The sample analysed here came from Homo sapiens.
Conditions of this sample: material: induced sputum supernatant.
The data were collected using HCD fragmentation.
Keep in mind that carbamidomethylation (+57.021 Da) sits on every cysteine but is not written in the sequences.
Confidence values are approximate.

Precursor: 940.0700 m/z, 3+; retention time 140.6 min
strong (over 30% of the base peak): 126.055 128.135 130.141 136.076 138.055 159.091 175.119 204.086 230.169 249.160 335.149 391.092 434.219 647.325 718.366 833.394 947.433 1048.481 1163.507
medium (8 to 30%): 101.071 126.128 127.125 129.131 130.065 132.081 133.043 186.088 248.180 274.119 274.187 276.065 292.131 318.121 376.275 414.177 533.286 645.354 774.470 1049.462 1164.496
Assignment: LYQGSWGTVCDDSWDTNDANVVCR, probability 90%
Chemical formula: C118H172N34O43S2
Calculated mass: 2817.1759 Da
Matched intensity: 58%
Protein: Scavenger receptor cysteine-rich domain-containing protein DMBT1 (DMBT1, Q9UGM3)
Marked peaks: 159.091: W immonium, 718.366: y6+, 175.119: y1+, 136.076: Y immonium, 434.219: y3+, 335.149: y2+, 1163.507: y10+, 1048.481: y9+, 947.433: y8+, 391.092: int(CDD), 833.394: y7+, 647.325: y5+, 249.160: a2+, 276.065: int(CD), 133.043: C(cam) immonium, 318.121: y2-NH3+, 533.286: y4+, 101.071: Q immonium, 274.119: int(SW), 186.088: int(QG), 292.131: int(YQ)